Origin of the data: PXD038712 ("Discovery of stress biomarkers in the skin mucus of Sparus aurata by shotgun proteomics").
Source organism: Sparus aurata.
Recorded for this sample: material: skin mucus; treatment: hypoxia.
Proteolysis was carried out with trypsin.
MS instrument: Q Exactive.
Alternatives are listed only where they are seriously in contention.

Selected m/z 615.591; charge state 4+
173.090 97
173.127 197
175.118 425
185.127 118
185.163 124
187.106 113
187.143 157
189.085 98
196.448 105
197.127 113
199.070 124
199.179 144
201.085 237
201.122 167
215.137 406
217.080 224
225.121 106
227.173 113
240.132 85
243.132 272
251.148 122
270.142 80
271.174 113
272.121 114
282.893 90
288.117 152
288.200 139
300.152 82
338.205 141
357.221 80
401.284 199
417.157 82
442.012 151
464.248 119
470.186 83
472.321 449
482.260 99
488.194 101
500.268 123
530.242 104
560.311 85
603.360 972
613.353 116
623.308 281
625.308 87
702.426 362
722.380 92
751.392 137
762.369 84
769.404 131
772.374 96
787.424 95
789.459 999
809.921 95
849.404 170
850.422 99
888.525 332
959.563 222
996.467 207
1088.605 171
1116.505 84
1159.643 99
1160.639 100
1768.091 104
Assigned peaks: y1+ +R 175.118, y2+ +L 288.200, y3+ +L 401.284, y4+ +A 472.321, y5+ +M 603.360, y6+ +V 702.426, y7+ +S 789.459, y8+ +V 888.525, y9+ +A 959.563, y10+ +E 1088.605, y11+ +A 1159.643, b2+ +EL 243.132, b5+ +LSG 500.268, b6+ +L 613.353, y2-NH3+ 271.174, b2-H2O+ 225.121, b3-H2O+ 338.205, b5-H2O+ 482.260, b8-H2O+ 769.404, a2+ 215.137, int. EA-CO 173.090, int. LS-CO 173.127, int. LA 185.127, int. VS 187.106, int. SE-CO 189.085, int. SE-H2O 199.070, int. LL-CO 199.179, int. EA 201.085, int. LS 201.122, int. SE 217.080, int. LL 227.173, int. AEA 272.121, int. SEA 288.117, int. EAV 300.152, int. SEAE 417.157, y11+ iso1 1160.639
Proposed sequence: ELLSGLSSLALSEAEAVSVMALLR (prob. 0.99)
Molecular formula: C107H187N27O36S; Theoretical neutral mass: 2458.3353 Da; Intensity explained: 71%; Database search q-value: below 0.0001; Species: Sparus aurata